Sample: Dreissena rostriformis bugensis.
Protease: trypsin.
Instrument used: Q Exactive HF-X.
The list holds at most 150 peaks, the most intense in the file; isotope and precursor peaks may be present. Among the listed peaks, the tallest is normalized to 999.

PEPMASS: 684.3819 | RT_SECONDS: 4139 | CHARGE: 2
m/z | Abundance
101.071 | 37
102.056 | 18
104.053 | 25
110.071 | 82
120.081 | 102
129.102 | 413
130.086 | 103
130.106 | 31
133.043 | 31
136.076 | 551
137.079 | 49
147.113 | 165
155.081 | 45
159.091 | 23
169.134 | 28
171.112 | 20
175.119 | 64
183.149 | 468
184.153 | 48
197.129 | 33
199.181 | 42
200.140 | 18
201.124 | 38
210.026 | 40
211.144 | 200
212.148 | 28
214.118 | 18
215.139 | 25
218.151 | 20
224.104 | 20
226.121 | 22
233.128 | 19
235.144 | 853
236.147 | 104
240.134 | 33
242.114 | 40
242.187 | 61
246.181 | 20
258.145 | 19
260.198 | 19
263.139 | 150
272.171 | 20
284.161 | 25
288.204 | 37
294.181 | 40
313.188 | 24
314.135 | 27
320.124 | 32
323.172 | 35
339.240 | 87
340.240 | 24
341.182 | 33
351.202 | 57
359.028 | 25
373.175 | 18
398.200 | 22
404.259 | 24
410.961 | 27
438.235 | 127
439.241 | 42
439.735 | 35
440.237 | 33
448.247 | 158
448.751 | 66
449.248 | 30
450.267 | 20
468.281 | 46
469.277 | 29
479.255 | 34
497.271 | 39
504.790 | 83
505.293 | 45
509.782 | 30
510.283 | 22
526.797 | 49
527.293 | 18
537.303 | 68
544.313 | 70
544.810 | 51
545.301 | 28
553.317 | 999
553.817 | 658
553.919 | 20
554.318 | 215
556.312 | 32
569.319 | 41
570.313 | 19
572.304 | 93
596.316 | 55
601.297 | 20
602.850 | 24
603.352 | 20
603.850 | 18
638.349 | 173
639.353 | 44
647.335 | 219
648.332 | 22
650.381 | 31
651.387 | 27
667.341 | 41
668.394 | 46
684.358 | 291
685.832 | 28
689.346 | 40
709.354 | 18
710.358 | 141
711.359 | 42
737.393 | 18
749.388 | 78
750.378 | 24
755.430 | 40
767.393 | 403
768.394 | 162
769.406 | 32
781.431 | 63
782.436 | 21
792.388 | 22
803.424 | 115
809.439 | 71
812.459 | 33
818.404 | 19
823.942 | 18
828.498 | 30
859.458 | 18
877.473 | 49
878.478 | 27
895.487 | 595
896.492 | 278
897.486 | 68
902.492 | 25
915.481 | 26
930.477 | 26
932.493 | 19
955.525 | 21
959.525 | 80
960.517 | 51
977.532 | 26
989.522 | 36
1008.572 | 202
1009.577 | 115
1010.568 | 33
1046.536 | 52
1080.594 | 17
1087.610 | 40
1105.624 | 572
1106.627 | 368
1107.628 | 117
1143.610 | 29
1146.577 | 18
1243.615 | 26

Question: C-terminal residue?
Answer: K = lysine.

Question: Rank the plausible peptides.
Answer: YVPLKETVSGFK
Chance of being right: 99%

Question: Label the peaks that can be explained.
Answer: 553.317 = y10++, 235.144 = a2, 553.817 = y10++ 13C, 895.487 = y8, 1105.624 = y10, 136.076 = imm Y, 183.149 = int PL-CO, 129.102 = y1-H2O, 767.393 = y7, 1106.627 = y10 13C, 896.492 = y8 13C, 554.318 = y10++ 13C2, 1008.572 = y9, 211.144 = int PL, 638.349 = y6, 147.113 = y1, 768.394 = y7 13C, 448.247 = y8++, 263.139 = b2, 438.235 = y4, 1107.628 = y10 13C2, 1009.577 = y9 13C, 236.147 = a2 13C, 130.086 = y1-NH3, 120.081 = imm F, 339.240 = int PLK, 504.790 = y9++, 749.388 = y7-H2O, 544.313 = y10-H2O++, 537.303 = y5, 448.751 = y8++ 13C, 242.187 = int LK, 351.202 = y3, 877.473 = y8-H2O, 137.079 = imm Y 13C, 184.153 = int PL-CO 13C, 668.394 = int PLKETV, 468.281 = int PLKE, 505.293 = y9++ 13C, 639.353 = y6 13C, 439.241 = y4 13C, 1087.610 = y10-H2O, 294.181 = y2, 201.124 = int TV, 439.735 = y8-NH3++, 240.134 = int KE-H2O, 197.129 = int VP, 440.237 = y8-NH3++ 13C, 130.106 = y1-H2O 13C, 169.134 = int VP-CO, 212.148 = int PL 13C, 878.478 = y8-H2O 13C, 340.240 = int PLK 13C, 602.850 = y11++, 603.352 = y11++ 13C, 258.145 = int KE, 603.850 = y11++ 13C2, 102.056 = imm E

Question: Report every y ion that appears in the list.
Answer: y1, y2, y3, y4, y5, y6, y7, y8, y9, y10 and y11.